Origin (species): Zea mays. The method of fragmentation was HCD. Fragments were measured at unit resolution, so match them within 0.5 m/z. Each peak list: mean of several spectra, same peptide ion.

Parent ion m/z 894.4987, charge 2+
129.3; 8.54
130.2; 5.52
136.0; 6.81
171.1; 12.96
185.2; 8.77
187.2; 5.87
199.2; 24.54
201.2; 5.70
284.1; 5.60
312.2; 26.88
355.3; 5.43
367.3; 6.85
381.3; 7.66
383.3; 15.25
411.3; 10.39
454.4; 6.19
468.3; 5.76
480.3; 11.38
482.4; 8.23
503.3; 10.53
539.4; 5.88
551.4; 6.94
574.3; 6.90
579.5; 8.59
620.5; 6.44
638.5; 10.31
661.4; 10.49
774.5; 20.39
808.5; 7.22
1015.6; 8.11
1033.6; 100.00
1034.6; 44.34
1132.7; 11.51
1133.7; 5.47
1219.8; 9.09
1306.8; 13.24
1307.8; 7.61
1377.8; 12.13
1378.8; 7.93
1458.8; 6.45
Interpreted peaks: 503.3 y5; 574.3 y6; 661.4 y7; 808.5 y8; 1033.6 y11; 1132.7 y12; 1219.8 y13; 1306.8 y14; 1377.8 y15; 199.2 b2; 312.2 b3; 411.3 b4; 482.4 b5; 129.3 y1-H2O; 1015.6 y11-H2O; 1458.8 y16-H2O; 551.4 b6-H2O; 638.5 b7-H2O; 171.1 a2; 383.3 a4; 454.4 a5; 1034.6 y11 iso1; 1133.7 y12 iso1; 1307.8 y14 iso1; 1378.8 y15 iso1
Match: VVLVASSVPGAFSAGADLK (99%)
Modified residues: none
Calculated mass: 1786.9829 Da
Matched intensity: 77%
Bond coverage: 11 of 18
Order taken from the database: P9-A11, G15-K19